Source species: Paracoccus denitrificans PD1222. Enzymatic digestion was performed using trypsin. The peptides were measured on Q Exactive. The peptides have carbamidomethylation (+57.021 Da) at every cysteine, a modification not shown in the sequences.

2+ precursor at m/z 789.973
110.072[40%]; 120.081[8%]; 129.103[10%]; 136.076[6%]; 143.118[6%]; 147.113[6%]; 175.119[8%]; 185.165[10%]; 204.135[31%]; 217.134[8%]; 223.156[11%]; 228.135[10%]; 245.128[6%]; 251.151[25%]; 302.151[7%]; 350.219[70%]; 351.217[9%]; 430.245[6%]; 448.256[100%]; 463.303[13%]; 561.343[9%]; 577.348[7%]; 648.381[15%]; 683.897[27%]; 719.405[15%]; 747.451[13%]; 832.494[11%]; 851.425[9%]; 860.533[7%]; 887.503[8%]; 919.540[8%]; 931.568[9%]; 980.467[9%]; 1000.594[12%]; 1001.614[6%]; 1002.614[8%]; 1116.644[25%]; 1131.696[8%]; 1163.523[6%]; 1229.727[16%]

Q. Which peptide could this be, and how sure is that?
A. VIHLNAVLSALPFGK - 0.99

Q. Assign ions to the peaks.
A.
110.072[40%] immonium H; 120.081[8%] immonium F; 129.103[10%] y1-H2O; 136.076[6%] n/a; 143.118[6%] n/a; 147.113[6%] y1; 175.119[8%] n/a; 185.165[10%] a2; 204.135[31%] y2; 217.134[8%] PF-CO internal; 223.156[11%] IH-CO internal; 228.135[10%] LN internal; 245.128[6%] PF internal; 251.151[25%] IH internal; 302.151[7%] PFG internal; 350.219[70%] b3; 351.217[9%] n/a; 430.245[6%] y4-H2O; 448.256[100%] y4; 463.303[13%] b4; 561.343[9%] y5; 577.348[7%] b5; 648.381[15%] b6; 683.897[27%] y13++; 719.405[15%] y7; 747.451[13%] b7; 832.494[11%] y8; 851.425[9%] n/a; 860.533[7%] b8; 887.503[8%] n/a; 919.540[8%] n/a; 931.568[9%] y9; 980.467[9%] n/a; 1000.594[12%] b10-H2O; 1001.614[6%] n/a; 1002.614[8%] n/a; 1116.644[25%] y11; 1131.696[8%] b11; 1163.523[6%] n/a; 1229.727[16%] y12

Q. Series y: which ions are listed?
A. y1, y2, y4, y5, y7, y8, y9, y11, y12 and y13.

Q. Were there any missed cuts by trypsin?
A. Missed sites: 0.

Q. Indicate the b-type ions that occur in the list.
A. b3, b4, b5, b6, b7, b8 and b11.